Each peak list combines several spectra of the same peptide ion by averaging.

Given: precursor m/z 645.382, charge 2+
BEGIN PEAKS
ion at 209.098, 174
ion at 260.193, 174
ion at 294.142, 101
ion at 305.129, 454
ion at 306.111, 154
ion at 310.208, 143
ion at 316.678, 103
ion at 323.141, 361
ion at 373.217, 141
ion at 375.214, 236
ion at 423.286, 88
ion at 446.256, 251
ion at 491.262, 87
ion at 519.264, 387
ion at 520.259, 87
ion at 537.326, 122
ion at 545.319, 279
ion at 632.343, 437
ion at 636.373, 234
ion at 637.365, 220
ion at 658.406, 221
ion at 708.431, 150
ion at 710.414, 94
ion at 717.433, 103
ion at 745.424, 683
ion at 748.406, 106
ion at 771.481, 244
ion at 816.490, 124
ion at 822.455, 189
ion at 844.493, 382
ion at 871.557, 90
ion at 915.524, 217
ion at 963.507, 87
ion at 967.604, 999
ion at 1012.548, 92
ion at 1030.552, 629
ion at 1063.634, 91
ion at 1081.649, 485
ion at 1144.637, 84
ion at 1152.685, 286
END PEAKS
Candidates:
* HANPVLLVADLK (99%)
Share of listed intensity explained: 87%
Bonds covered: 9 of 11
Residues whose order the peaks leave open: P4-V5, L11-K12
What each peak is: b2 at 209.098, y2 at 260.193, b3-H2O at 305.129, b3-NH3 at 306.111, PVL internal at 310.208, b6++ at 316.678, b3 at 323.141, b7++ at 373.217, y3 at 375.214, PVLL internal at 423.286, y4 at 446.256, a5 at 491.262, b5 at 519.264, b5 M+1 at 520.259, y5 at 545.319, b6 at 632.343, precursor-H2O++ at 636.373, y6 at 658.406, a7 at 717.433, b7 at 745.424, y7 at 771.481, a8 at 816.490, b8 at 844.493, b9 at 915.524, y9 at 967.604, b10-H2O at 1012.548, b10 at 1030.552, y10-H2O at 1063.634, y10 at 1081.649, y11 at 1152.685

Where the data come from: Species sampled: Zea mays. Fragmentation technique: CID.